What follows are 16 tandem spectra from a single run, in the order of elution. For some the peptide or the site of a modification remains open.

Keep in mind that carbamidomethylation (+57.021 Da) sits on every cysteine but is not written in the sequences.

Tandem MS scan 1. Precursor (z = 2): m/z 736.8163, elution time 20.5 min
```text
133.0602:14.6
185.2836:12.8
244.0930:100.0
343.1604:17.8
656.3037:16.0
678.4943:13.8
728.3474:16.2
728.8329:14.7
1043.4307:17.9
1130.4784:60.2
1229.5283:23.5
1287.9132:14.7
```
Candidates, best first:
1. DQVSEEETNHER 0.90
Calculated mass: 1471.6175 Da | Bond coverage: 4 of 11 | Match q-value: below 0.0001 | From protein: Elongation factor Ts (tsf, A0ABM5LWE4)
Identified fragments: 244.0930 b2 | 343.1604 b3 | 656.3037 y5 | 1043.4307 y8 | 1130.4784 y9 | 1229.5283 y10

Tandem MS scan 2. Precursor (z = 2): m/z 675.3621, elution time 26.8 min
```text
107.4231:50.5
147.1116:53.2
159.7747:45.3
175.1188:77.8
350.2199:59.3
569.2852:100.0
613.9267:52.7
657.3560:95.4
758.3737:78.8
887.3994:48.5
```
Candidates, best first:
1. VLHLEPKENDR 0.90
Calculated mass: 1348.7099 Da | Bond coverage: 4 of 10 | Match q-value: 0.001 | From protein: RNA 2',3'-cyclic phosphodiesterase (BATR1942_12785, A0ABN3ZGZ5)
Identified fragments: 175.1188 y1 | 350.2199 b3 | 569.2852 y9^2+ | 758.3737 y6

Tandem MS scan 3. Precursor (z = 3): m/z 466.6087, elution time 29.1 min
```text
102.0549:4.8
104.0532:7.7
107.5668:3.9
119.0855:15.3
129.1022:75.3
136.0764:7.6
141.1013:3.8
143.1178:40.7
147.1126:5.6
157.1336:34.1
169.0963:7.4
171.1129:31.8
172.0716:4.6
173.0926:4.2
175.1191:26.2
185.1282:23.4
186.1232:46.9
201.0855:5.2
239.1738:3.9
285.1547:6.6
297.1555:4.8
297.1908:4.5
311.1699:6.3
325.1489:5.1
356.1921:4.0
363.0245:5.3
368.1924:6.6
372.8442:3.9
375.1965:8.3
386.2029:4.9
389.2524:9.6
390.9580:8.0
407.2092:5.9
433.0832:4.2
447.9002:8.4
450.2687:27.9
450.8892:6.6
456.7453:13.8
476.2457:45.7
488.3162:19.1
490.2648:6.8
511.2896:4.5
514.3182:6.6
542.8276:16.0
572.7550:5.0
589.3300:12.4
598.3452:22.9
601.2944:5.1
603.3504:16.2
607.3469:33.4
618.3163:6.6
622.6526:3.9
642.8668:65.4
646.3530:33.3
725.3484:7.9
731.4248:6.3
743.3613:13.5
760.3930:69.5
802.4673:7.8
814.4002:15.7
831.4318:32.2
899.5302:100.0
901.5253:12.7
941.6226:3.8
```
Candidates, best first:
1. IAEGKPAKDVLTR 0.99
Calculated mass: 1396.8038 Da | Bond coverage: 10 of 12 | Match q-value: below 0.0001 | From protein: Alkaline phosphatase 4 (BATR1942_02305, A0ABM5LUH3)
Identified fragments: 102.0549 imm(E) | 141.1013 internal PA-CO | 157.1336 a2 | 169.0963 internal PA | 173.0926 internal AE-CO | 175.1191 y1 | 185.1282 b2 | 186.1232 y3-H2O^2+ | 201.0855 internal AE | 297.1908 internal KPA | 386.2029 internal AEGK | 389.2524 y3 | 450.2687 y8^2+ | 488.3162 y4 | 511.2896 internal PAKDV | 514.3182 y9^2+ | 542.8276 y10^2+ | 598.3452 y11-H2O^2+ | 603.3504 y5 | 607.3469 y11^2+ | 642.8668 y12^2+ | 802.4673 y7 | 899.5302 y8

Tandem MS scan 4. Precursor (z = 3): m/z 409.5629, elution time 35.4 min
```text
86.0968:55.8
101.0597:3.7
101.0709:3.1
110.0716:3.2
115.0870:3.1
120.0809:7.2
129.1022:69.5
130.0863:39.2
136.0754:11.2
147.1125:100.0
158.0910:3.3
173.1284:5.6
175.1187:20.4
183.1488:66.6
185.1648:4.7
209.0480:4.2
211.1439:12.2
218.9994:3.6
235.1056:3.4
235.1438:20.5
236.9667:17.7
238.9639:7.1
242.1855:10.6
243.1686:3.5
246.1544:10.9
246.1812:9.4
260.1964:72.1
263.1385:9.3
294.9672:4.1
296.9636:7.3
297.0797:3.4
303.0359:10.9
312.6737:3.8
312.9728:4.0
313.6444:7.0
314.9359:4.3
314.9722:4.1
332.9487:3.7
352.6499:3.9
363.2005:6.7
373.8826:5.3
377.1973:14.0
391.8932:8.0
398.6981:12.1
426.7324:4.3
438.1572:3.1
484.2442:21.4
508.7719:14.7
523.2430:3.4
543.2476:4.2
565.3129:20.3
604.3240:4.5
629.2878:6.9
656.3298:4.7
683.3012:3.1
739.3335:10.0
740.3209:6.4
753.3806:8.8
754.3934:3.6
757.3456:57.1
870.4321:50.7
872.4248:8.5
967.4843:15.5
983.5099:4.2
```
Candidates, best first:
1. PIQREEVDIK 0.99
Calculated mass: 1225.6667 Da | Bond coverage: 7 of 9 | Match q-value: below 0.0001 | From protein: Phosphoglycolate phosphatase (BATR1942_20735, A0ABM5M4H1)
Identified fragments: 86.0968 imm(L/I) | 101.0709 imm(Q) | 129.1022 y1-H2O | 130.0863 y1-NH3 | 147.1125 y1 | 183.1488 a2 | 211.1439 b2 | 242.1855 y2-H2O | 243.1686 y2-NH3 | 260.1964 y2 | 312.6737 b5^2+ | 377.1973 b6^2+ | 426.7324 b7^2+ | 484.2442 b8^2+ | 508.7719 y8^2+ | 543.2476 internal QREE | 565.3129 y9^2+ | 753.3806 b6 | 967.4843 b8

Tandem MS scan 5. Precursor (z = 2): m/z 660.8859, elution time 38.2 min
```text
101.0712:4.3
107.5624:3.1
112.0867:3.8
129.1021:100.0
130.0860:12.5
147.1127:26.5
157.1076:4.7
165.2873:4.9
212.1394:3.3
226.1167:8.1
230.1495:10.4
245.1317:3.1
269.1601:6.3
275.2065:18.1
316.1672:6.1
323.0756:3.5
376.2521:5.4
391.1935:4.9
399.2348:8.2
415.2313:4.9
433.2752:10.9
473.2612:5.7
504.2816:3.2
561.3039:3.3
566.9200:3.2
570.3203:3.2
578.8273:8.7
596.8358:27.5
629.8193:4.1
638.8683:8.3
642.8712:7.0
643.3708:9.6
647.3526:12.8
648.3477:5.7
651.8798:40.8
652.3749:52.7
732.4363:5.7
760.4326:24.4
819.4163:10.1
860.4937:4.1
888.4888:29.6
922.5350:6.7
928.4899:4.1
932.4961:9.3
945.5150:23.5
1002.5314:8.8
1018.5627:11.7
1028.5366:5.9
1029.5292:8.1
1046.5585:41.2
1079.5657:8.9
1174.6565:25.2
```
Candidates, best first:
1. RLETFLQGTKK 0.99
Calculated mass: 1319.7561 Da | Bond coverage: 7 of 10 | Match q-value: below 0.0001 | From protein: Aldehyde dehydrogenase (BATR1942_08325, A0ABM5LXD2)
Identified fragments: 101.0712 imm(Q) | 112.0867 imm(R-NH3) | 129.1021 y1-H2O | 130.0860 y1-NH3 | 147.1127 y1 | 212.1394 internal TK-H2O | 230.1495 internal TK | 275.2065 y2 | 376.2521 y3 | 399.2348 b3 | 415.2313 internal QGTK | 433.2752 y4 | 473.2612 b8^2+ | 578.8273 b10-H2O^2+ | 647.3526 b5 | 651.8798 precursor-H2O^2+ | 652.3749 precursor-NH3^2+ | 732.4363 a6 | 760.4326 b6 | 860.4937 a7 | 888.4888 b7 | 922.5350 y8 | 928.4899 b8-NH3 | 945.5150 b8 | 1018.5627 a9 | 1028.5366 b9-H2O | 1029.5292 b9-NH3 | 1046.5585 b9 | 1174.6565 b10

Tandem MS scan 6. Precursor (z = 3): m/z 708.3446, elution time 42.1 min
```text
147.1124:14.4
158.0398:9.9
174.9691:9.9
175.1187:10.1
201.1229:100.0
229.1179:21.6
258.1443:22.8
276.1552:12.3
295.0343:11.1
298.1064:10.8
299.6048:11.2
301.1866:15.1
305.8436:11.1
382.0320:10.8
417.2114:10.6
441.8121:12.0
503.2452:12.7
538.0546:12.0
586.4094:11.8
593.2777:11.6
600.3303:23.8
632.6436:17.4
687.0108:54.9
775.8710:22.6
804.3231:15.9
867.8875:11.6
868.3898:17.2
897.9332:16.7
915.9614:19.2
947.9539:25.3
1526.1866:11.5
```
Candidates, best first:
1. DITDKATSTGEKM[Oxidation]EPNIEK 0.90
Calculated mass: 2122.0100 Da | Bond coverage: 6 of 18 | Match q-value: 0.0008 | From protein: Iron hydroxamate-binding lipoprotein (BATR1942_19455, A0ABM5M3R6)
Identified fragments: 147.1124 y1 | 201.1229 a2 | 229.1179 b2 | 258.1443 y2-H2O | 276.1552 y2 | 301.1866 internal KAT | 600.3303 y5 | 687.0108 precursor-CH4SO^3+ | 775.8710 y14^2+ | 867.8875 b16^2+ | 868.3898 b16^2+ 13C | 915.9614 y17-CH4SO^2+ | 947.9539 y17^2+

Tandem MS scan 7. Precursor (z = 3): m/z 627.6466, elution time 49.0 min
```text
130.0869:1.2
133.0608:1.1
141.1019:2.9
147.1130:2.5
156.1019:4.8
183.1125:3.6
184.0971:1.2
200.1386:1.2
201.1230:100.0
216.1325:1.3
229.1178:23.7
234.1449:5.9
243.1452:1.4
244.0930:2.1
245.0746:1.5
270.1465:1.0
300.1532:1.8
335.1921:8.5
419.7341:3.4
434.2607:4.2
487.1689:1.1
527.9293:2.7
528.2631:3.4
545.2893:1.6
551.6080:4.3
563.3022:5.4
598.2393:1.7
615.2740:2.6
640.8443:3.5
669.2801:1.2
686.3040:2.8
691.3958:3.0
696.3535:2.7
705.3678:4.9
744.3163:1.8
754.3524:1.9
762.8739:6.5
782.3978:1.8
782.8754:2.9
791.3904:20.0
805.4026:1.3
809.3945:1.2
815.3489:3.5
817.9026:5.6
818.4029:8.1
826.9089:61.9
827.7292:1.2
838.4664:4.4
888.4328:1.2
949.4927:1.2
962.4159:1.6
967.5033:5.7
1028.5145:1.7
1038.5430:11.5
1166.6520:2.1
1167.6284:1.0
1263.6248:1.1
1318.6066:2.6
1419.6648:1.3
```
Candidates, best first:
1. DIAGDENKAEFKEVTSK 0.99
Calculated mass: 1879.9163 Da | Bond coverage: 15 of 16 | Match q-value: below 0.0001 | From protein: Glutamine ABC transporter (Glutamine-binding lipoprotein) (BATR1942_11435, A0ABM5LZH1)
Identified fragments: 130.0869 y1-NH3 | 147.1130 y1 | 200.1386 internal KA | 201.1230 a2 | 216.1325 y2-H2O | 229.1178 b2 | 234.1449 y2 | 243.1452 internal NK | 244.0930 internal EN | 245.0746 internal DE | 300.1532 b3 | 335.1921 y3 | 419.7341 y7^2+ | 434.2607 y4 | 527.9293 y14^3+ | 528.2631 y14^3+ 13C | 545.2893 y5-H2O | 551.6080 y15^3+ | 563.3022 y5 | 640.8443 y11^2+ | 691.3958 y6 | 696.3535 y12-H2O^2+ | 705.3678 y12^2+ | 762.8739 y13^2+ | 782.8754 y14-NH3^2+ | 791.3904 y14^2+ | 817.9026 y15-H2O^2+ | 818.4029 y15-NH3^2+ | 826.9089 y15^2+ | 838.4664 y7 | 949.4927 y8-H2O | 967.5033 y8 | 1038.5430 y9 | 1166.6520 y10

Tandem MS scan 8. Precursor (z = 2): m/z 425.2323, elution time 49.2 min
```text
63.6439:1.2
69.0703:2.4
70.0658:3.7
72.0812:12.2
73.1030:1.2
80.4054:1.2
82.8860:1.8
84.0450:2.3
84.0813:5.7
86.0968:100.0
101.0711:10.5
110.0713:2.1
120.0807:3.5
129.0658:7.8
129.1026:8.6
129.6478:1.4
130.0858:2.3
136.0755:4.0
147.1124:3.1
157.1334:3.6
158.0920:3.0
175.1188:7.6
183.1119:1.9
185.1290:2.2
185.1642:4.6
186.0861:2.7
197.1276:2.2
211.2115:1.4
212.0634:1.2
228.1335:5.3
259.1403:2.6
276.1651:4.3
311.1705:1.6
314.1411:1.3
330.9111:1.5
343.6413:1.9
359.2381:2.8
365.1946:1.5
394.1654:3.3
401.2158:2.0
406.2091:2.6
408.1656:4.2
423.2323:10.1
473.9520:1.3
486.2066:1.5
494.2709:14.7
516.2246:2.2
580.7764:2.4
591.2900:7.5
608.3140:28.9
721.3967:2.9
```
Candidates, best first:
1. GAINAFTR 0.99
Calculated mass: 848.4505 Da | Bond coverage: 6 of 7 | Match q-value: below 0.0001 | From protein: Short chain dehydrogenase (BATR1942_20815, A0ABN3ZJG4)
Identified fragments: 86.0968 imm(L/I) | 101.0711 a2 | 120.0807 imm(F) | 129.0658 b2 | 157.1334 internal AI-CO | 158.0920 y1-NH3 | 175.1188 y1 | 185.1290 internal AI | 186.0861 internal NA | 228.1335 internal IN | 259.1403 y2-NH3 | 276.1651 y2 | 406.2091 y3-NH3 | 423.2323 y3 | 494.2709 y4 | 591.2900 y5-NH3 | 608.3140 y5 | 721.3967 y6

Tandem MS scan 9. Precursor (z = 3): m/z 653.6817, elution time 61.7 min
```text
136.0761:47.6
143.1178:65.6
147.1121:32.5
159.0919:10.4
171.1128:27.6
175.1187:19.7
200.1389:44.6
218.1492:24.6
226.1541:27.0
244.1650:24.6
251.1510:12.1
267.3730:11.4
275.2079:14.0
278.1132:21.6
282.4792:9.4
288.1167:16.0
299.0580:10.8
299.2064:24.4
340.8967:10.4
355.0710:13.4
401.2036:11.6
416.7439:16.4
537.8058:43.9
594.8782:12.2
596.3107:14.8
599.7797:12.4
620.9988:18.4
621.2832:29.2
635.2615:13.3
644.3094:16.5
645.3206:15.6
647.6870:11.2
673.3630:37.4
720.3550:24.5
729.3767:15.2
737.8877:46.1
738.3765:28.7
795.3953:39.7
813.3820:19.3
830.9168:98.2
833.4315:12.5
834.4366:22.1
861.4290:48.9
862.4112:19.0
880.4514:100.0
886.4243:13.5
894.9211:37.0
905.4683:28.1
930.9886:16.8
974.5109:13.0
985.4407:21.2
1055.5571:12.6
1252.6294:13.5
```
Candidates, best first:
1. AKVADEGVDLEYGARPLR 0.90
Calculated mass: 1958.0221 Da | Bond coverage: 8 of 17 | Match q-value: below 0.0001 | From protein: ClpC (BATR1942_19040, A0ABN3ZFB9)
Identified fragments: 136.0761 imm(Y) | 143.1178 internal VA-CO | 171.1128 internal VA | 175.1187 y1 | 200.1389 b2 | 299.2064 b3 | 416.7439 y7^2+ | 537.8058 y9^2+ | 673.3630 y12^2+ | 729.3767 y13-NH3^2+ | 737.8877 y13^2+ | 795.3953 y14^2+ | 830.9168 y15^2+ | 880.4514 y16^2+

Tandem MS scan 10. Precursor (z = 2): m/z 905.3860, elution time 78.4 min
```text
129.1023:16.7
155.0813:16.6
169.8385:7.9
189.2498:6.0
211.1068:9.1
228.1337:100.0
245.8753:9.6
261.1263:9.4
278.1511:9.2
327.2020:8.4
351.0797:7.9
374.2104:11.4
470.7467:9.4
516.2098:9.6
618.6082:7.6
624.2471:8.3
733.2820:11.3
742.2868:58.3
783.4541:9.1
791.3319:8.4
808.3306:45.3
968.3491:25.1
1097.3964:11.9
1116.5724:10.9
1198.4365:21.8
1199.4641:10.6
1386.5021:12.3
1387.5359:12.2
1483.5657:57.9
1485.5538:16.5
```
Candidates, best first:
1. LNVPGMTECPSCGEMK 0.99
Calculated mass: 1808.7565 Da | Bond coverage: 7 of 15 | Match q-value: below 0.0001 | From protein: Large ribosomal subunit protein bL32 (rpmF, A0ABM5LWB7)
Identified fragments: 129.1023 y1-H2O | 155.0813 internal PG | 211.1068 b2-NH3 | 228.1337 b2 | 261.1263 y2-NH3 | 278.1511 y2 | 327.2020 b3 | 516.2098 internal PGMTE | 624.2471 y5 | 733.2820 y13-H2O^2+ | 742.2868 y13^2+ | 808.3306 y7 | 1097.3964 y9 | 1386.5021 y12 | 1483.5657 y13

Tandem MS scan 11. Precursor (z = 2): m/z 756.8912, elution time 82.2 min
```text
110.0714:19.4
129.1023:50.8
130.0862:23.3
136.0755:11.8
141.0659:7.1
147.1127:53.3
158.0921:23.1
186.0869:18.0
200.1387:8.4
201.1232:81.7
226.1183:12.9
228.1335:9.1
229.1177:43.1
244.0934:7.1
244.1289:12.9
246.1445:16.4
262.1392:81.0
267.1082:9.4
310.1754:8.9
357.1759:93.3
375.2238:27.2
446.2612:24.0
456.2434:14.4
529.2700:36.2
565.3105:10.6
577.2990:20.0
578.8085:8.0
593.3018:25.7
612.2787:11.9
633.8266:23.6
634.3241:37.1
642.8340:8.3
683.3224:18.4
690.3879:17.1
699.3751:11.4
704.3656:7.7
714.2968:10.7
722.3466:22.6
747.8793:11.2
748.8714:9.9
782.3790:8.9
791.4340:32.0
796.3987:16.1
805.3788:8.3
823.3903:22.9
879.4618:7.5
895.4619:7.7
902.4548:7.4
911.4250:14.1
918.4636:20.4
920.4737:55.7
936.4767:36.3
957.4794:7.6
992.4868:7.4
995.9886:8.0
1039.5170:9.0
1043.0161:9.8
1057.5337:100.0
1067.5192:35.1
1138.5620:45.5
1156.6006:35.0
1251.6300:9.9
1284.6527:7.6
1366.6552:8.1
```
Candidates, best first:
1. DIQVHETLMAIDK 0.99
Calculated mass: 1511.7654 Da | Bond coverage: 12 of 12 | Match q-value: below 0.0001 | From protein: NAD-dependent epimerase/dehydratase (BATR1942_02400, A0ABN3Z690)
Identified fragments: 110.0714 imm(H) | 129.1023 y1-H2O | 130.0862 y1-NH3 | 147.1127 y1 | 200.1387 internal QV-CO | 201.1232 a2 | 228.1335 internal QV | 229.1177 b2 | 244.1289 y2-H2O | 262.1392 y2 | 267.1082 internal HE | 357.1759 b3 | 375.2238 y3 | 446.2612 y4 | 456.2434 b4 | 529.2700 y9^2+ | 565.3105 a5 | 577.2990 y5 | 578.8085 y10^2+ | 593.3018 b5 | 633.8266 y11-H2O^2+ | 634.3241 y11-NH3^2+ | 642.8340 y11^2+ | 690.3879 y6 | 699.3751 y12^2+ | 722.3466 b6 | 747.8793 precursor-H2O^2+ | 791.4340 y7 | 805.3788 b7-H2O | 823.3903 b7 | 902.4548 y8-H2O | 918.4636 b8-H2O | 920.4737 y8 | 936.4767 b8 | 1039.5170 y9-H2O | 1057.5337 y9 | 1067.5192 b9 | 1138.5620 b10 | 1156.6006 y10 | 1251.6300 b11 | 1284.6527 y11 | 1366.6552 b12

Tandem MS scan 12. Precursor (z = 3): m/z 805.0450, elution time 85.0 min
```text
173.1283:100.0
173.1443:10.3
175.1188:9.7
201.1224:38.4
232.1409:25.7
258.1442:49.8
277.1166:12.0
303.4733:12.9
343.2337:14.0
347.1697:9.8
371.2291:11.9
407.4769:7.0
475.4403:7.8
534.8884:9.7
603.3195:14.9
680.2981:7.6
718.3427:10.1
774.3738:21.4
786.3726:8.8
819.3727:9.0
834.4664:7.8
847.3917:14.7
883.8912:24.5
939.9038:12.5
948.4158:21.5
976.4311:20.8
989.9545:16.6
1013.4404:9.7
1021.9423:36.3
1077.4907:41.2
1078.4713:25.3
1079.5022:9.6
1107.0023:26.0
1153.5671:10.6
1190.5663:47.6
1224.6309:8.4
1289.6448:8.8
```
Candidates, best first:
1. TVGLFEENM[Oxidation]SVLTEEDQKDGR 0.99
Calculated mass: 2412.1115 Da | Bond coverage: 16 of 20 | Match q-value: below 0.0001 | From protein: FAD dependent acyl-CoA dehydrogenase (BATR1942_14330, A0ABN3ZFG1)
Identified fragments: 173.1283 a2 | 175.1188 y1 | 201.1224 b2 | 232.1409 y2 | 258.1442 b3 | 277.1166 internal FE | 343.2337 a4 | 347.1697 y3 | 371.2291 b4 | 603.3195 y5 | 718.3427 y6 | 819.3727 y14^2+ | 847.3917 y7 | 883.8912 y15^2+ | 939.9038 y16-NH3^2+ | 948.4158 y16^2+ | 976.4311 y8 | 989.9545 y17-CH4SO^2+ | 1013.4404 y17-NH3^2+ | 1021.9423 y17^2+ | 1077.4907 y9 | 1107.0023 y19^2+ | 1190.5663 y10 | 1289.6448 y11

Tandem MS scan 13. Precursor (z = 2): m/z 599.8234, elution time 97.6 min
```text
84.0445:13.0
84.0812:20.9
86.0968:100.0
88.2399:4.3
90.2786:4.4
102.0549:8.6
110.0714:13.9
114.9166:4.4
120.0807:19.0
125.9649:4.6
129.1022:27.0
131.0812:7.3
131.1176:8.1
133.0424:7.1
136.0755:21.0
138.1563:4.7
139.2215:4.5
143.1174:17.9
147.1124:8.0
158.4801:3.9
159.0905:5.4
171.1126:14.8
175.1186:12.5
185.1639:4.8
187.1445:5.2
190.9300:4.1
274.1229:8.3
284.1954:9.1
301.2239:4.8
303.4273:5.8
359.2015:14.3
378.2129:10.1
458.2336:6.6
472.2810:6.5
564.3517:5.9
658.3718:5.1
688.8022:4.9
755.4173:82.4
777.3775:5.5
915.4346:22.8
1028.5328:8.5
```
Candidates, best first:
1. GIICPWISPR 0.99
Calculated mass: 1197.6328 Da | Bond coverage: 7 of 9 | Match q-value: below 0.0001 | From protein: FAD dependent oxidoreductase (BATR1942_02395, A0ABM5LUB5)
Identified fragments: 86.0968 imm(L/I) | 133.0424 imm(C(cam)) | 143.1174 a2 | 159.0905 imm(W) | 171.1126 b2 | 175.1186 y1 | 274.1229 internal IC | 284.1954 b3 | 359.2015 y3 | 378.2129 y6^2+ | 458.2336 y7^2+ | 472.2810 y4 | 658.3718 y5 | 755.4173 y6 | 915.4346 y7 | 1028.5328 y8

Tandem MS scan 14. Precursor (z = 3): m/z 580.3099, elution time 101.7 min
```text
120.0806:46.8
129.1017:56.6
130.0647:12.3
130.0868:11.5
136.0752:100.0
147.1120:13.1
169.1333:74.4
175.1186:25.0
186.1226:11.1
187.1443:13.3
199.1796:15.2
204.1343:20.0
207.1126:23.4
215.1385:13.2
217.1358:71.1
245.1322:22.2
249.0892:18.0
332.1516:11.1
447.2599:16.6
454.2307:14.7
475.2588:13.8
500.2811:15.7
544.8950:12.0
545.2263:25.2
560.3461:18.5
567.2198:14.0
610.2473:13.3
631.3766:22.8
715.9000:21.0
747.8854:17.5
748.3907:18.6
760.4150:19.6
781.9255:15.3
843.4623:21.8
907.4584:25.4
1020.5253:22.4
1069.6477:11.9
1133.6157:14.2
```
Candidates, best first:
1. IMTM[Oxidation]LLIM[Oxidation]EALDKGK 0.98
Calculated mass: 1737.9079 Da | Bond coverage: 10 of 14 | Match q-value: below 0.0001 | From protein: serine-type D-Ala-D-Ala carboxypeptidase (BATR1942_10020, A0ABM5LYH5)
Identified fragments: 129.1017 y1-H2O | 130.0868 y1-NH3 | 147.1120 y1 | 186.1226 y2-H2O | 204.1343 y2 | 217.1358 a2 | 245.1322 b2 | 447.2599 y4 | 454.2307 y8^2+ | 475.2588 internal TM[Oxidation]LL | 560.3461 y5 | 631.3766 y6 | 715.9000 y13-CH4SO^2+ | 747.8854 y13^2+ | 748.3907 y13^2+ 13C | 760.4150 y7 | 907.4584 y8 | 1020.5253 y9 | 1133.6157 y10

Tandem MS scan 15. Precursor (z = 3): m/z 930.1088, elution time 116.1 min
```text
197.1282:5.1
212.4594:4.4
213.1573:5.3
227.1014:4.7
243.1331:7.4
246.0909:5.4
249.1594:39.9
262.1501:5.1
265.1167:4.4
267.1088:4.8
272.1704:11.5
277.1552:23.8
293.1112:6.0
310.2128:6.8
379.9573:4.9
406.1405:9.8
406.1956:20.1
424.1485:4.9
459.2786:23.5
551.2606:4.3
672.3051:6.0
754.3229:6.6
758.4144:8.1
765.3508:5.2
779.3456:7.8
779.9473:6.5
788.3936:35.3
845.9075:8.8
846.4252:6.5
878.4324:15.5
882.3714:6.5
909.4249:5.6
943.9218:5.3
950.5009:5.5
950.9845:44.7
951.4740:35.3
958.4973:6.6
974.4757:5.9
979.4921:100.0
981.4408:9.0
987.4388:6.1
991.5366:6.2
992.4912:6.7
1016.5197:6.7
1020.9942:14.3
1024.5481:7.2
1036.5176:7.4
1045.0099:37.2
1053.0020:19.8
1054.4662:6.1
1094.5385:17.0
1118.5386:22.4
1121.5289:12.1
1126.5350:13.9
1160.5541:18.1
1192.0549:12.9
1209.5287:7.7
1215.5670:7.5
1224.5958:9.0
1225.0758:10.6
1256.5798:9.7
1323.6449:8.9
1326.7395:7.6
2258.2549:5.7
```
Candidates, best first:
1. LYEM[Oxidation]FMGPLDASIAWSESGLDGARR 0.50
2. LYEMFM[Oxidation]GPLDASIAWSESGLDGARR 0.40
Localization is not certain.
From protein: Leucine--tRNA ligase (leuS, A0ABM5M0D6)
Identified fragments (top candidate): 249.1594 a2 | 265.1167 internal YE-CO | 277.1552 b2 | 293.1112 internal YE | 406.1956 b3 | 459.2786 y4 | 788.3936 y15^2+ | 845.9075 y16^2+ | 950.9845 y18^2+ | 979.4921 y19^2+ | 1045.0099 y20^2+ | 1118.5386 y21^2+ | 1192.0549 y22^2+ | 1215.5670 y11-H2O | 1256.5798 y23^2+

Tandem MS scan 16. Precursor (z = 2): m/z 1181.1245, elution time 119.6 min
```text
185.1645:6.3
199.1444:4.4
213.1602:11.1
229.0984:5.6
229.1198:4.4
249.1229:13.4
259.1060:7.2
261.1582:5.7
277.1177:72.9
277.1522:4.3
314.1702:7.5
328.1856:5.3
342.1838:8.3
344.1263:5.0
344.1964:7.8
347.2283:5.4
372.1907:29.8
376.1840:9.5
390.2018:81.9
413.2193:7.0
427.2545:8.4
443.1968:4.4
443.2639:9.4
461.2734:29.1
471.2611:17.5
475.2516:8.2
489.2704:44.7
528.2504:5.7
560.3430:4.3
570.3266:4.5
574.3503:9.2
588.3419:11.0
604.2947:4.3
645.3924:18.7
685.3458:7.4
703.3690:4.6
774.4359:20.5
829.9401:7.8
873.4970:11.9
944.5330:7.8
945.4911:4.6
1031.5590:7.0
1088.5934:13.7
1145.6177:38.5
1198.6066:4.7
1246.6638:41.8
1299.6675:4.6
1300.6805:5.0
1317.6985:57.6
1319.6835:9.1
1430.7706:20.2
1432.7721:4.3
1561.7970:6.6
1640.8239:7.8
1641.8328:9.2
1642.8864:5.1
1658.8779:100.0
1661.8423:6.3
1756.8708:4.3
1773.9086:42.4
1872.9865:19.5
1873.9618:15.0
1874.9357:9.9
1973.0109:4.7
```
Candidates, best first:
1. EFIVVDPMLATGGSAVEAINSLK 0.99
Calculated mass: 2360.2297 Da | Bond coverage: 18 of 22 | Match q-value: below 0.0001 | From protein: Uracil phosphoribosyltransferase (upp, A0ABM5M1W8)
Identified fragments: 185.1645 internal IV-CO | 199.1444 internal VV | 213.1602 internal IV | 229.0984 internal PM | 229.1198 internal VE | 249.1229 a2 | 259.1060 b2-H2O | 261.1582 internal FI | 277.1177 b2 | 314.1702 internal VVD | 342.1838 internal PML | 344.1263 internal DPM | 347.2283 y3 | 372.1907 b3-H2O | 390.2018 b3 | 413.2193 internal PMLA | 427.2545 internal IVVD | 443.1968 internal VDPM | 443.2639 y4-H2O | 461.2734 y4 | 471.2611 b4-H2O | 489.2704 b4 | 560.3430 a5 | 570.3266 b5-H2O | 574.3503 y5 | 588.3419 b5 | 645.3924 y6 | 685.3458 b6-H2O | 703.3690 b6 | 774.4359 y7 | 829.9401 y17^2+ | 873.4970 y8 | 944.5330 y9 | 1031.5590 y10 | 1088.5934 y11 | 1145.6177 y12 | 1198.6066 b11-H2O | 1246.6638 y13 | 1300.6805 y14-NH3 | 1317.6985 y14 | 1430.7706 y15 | 1641.8328 y17-NH3 | 1658.8779 y17 | 1756.8708 y18-NH3 | 1773.9086 y18 | 1872.9865 y19

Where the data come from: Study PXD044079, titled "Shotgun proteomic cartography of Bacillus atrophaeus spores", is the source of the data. The sample was taken from Bacillus atrophaeus ATCC 9372. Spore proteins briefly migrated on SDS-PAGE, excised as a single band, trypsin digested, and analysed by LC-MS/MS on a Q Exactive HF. Sample conditions: strain: ATCC 9372; material: spores; extract: SDS-PAGE single band, trypsin digest. Enzymatic digestion was performed using trypsin. MS used: Q Exactive HF.